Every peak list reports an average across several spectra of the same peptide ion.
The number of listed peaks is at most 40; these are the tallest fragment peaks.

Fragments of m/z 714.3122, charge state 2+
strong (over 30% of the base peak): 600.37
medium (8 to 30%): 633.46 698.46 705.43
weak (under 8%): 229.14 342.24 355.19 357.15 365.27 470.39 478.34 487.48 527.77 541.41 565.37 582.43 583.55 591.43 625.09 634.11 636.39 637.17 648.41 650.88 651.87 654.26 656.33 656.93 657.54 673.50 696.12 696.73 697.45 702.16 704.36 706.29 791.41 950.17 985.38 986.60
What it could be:
- M(ox)QS(ph)GHTVLGVM(ox)R - 90%
Modifications: oxidation on M1, phosphorylation on S3 and oxidation on M11; Chemical formula: C54H95N18O21PS2; Monoisotopic mass: 1426.6098 Da; Intensity explained: 8%; Order taken from the database: M1-S3, G4-V7, L8-R12
Marked peaks:
591.43  y5
985.38  y9
673.50  y6-NH3
527.77  y10-H3PO4^2
705.43  prec-H2O^2

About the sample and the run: Sample source (organism): Plasmodium falciparum. Peptide fragmentation: CID. Fragments were measured at unit resolution, so match them within 0.5 m/z.